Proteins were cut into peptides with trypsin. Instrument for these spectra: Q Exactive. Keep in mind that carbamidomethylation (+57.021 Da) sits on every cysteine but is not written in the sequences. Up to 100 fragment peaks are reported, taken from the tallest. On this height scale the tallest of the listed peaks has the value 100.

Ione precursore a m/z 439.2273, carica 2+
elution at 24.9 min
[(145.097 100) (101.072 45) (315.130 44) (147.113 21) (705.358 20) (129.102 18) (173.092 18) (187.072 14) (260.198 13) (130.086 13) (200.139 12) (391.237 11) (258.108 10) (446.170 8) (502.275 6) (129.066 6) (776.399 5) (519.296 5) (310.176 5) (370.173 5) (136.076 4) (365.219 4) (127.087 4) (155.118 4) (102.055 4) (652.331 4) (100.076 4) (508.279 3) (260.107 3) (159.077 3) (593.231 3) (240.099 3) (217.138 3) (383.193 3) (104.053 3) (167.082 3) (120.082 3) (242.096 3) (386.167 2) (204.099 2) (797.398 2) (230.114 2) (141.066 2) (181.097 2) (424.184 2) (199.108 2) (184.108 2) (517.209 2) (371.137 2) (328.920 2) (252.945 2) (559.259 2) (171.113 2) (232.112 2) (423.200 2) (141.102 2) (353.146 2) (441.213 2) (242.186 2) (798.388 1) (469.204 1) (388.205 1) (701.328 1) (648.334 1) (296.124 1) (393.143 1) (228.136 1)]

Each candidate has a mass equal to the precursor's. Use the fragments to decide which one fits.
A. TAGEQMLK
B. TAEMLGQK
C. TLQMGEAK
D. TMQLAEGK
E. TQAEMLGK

Answer: A
Compare the matched b and y ions: 9 for A, 4 for B, 2 for C, 2 for D and 4 for E.

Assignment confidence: confident, 99%
Matched peaks:
y1	147.113
y2	260.198
y3	391.237
y4	519.296
y5	648.334
y6	705.358
y7	776.399
b2	173.092
b3	230.114
y1-H2O	129.102
y1-NH3	130.086
y2-H2O	242.186
y4-NH3	502.275
b5-H2O	469.204
a2	145.097
AG internal	129.066
GE-CO internal	159.077
GE internal	187.072
QM-CO internal	232.112
EQ-H2O internal	240.099
EQ internal	258.108
QM internal	260.107
GEQ internal	315.130
AGEQ internal	386.167
GEQM internal	446.170
immonium Q	101.072
immonium E	102.055
immonium M	104.053